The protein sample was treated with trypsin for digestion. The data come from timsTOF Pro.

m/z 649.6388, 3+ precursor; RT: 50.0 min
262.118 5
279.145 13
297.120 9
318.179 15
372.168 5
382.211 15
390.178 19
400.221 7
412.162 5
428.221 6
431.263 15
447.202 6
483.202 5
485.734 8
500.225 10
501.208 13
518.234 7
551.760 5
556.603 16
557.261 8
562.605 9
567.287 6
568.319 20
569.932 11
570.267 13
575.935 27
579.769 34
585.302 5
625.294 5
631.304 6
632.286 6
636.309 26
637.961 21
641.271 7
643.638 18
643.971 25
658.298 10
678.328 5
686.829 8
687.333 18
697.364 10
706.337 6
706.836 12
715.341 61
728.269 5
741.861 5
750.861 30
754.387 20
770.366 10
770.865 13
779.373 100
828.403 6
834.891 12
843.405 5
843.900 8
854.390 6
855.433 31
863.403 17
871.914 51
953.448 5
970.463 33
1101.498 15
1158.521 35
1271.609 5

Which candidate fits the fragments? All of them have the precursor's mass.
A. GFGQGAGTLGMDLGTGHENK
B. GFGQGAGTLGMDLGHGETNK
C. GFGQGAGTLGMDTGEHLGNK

Choice C (GFGQGAGTLGMDTGEHLGNK). b and y ions that find a matching peak: 19 for A, 19 for B and 24 for C.

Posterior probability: 99%
Peak assignments:
318.179 y3
431.263 y4
568.319 y5
697.364 y6
754.387 y7
855.433 y8
428.221 y8++
970.463 y9
485.734 y9++
1101.498 y10
1158.521 y11
579.769 y11++
1271.609 y12
636.309 y12++
686.829 y13++
715.341 y14++
750.861 y15++
779.373 y16++
843.405 y17++
562.605 y17+++
871.914 y18++
262.118 b3
390.178 b4
447.202 b5
518.234 b6
706.337 y14-H2O++
706.836 y14-NH3++
741.861 y15-H2O++
770.366 y16-H2O++
770.865 y16-NH3++
863.403 y18-NH3++
372.168 b4-H2O
500.225 b6-H2O
501.208 b6-NH3
658.298 b8-H2O
828.403 b10-H2O
643.638 parent-H2O+++
643.971 parent-NH3+++
843.900 y17++ M+1